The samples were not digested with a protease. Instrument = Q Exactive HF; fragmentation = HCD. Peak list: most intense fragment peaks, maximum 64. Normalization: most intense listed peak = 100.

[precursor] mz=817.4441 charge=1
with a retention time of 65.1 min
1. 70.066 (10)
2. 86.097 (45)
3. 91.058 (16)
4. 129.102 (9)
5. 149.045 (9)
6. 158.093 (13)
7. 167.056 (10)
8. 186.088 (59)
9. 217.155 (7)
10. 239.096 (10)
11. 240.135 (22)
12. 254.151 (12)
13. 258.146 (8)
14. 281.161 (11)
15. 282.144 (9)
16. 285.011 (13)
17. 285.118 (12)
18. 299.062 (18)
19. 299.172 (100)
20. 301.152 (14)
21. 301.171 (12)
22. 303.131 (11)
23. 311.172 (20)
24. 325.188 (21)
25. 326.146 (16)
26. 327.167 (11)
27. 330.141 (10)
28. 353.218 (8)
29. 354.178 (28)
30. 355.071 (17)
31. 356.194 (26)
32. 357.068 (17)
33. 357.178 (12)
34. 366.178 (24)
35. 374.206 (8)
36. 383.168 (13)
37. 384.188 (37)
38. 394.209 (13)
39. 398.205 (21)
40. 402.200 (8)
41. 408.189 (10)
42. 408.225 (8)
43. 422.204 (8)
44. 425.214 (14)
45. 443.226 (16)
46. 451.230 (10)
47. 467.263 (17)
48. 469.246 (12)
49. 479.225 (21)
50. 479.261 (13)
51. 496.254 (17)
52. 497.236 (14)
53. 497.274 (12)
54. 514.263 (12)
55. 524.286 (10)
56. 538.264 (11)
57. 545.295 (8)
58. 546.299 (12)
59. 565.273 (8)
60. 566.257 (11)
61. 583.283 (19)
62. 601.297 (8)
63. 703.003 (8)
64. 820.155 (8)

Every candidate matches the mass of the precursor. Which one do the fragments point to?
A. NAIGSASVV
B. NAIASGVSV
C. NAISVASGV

Which one? A, NAIGSASVV.

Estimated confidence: firm, 99%
Peak annotations: 86.097 -> imm L/I; 158.093 -> a2; 186.088 -> b2; 217.155 -> y2; 240.135 -> internal-IGS-H2O; 258.146 -> internal-IGS; 299.172 -> b3; 303.131 -> internal-GSAS; 356.194 -> b4; 425.214 -> b5-H2O; 443.226 -> b5; 496.254 -> b6-H2O; 497.236 -> b6-NH3; 514.263 -> b6; 583.283 -> b7-H2O; 601.297 -> b7